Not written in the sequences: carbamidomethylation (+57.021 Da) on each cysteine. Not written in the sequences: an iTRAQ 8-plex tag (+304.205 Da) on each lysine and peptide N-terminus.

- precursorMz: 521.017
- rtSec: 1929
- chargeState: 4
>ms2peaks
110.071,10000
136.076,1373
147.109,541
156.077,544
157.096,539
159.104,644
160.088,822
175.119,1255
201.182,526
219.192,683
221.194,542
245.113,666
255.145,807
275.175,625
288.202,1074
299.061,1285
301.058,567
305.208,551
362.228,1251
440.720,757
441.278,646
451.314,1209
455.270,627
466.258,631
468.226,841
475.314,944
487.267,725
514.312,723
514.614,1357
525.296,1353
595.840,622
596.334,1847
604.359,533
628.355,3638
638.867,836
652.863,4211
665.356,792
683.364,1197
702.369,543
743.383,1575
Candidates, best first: unknown
Measured neutral mass: 2080.039 Da

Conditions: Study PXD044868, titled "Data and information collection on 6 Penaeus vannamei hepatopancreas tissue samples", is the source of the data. The analysed material came from Penaeus vannamei. Protease for the digest: trypsin. Which instrument? Q Exactive HF.